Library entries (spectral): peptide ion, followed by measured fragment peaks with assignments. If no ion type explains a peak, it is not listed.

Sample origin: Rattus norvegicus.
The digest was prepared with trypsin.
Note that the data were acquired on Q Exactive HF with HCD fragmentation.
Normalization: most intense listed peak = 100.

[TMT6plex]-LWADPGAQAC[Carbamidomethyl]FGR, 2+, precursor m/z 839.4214
peak 101.072 2 = imm Q
peak 112.087 2 = imm R-NH3
peak 120.081 3 = imm F
peak 133.044 2 = imm C(cam)
peak 158.093 2 = y1-NH3
peak 175.119 7 = y1
peak 230.170 27 = whole tag
peak 315.260 13 = a1
peak 343.255 29 = b1
peak 354.179 2 = PGAQ internal
peak 362.181 2 = y3-NH3
peak 379.207 2 = y3
peak 501.336 3 = a2
peak 522.217 1 = y4-NH3
peak 529.335 11 = b2
peak 600.372 7 = b3
peak 610.275 2 = y5
peak 715.399 74 = b4
peak 738.338 1 = y6
peak 830.427 3 = precursor-H2O 2+
peak 830.916 3 = precursor-NH3 2+
peak 866.390 2 = y8
peak 869.481 2 = b6
peak 940.510 5 = b7
peak 946.426 4 = y9-NH3
peak 963.448 100 = y9
peak 1040.573 1 = a8
peak 1068.574 2 = b8
peak 1078.475 4 = y10
peak 1139.611 2 = b9
peak 1149.516 5 = y11
peak 1335.591 10 = y12
Confidence in the match: 99%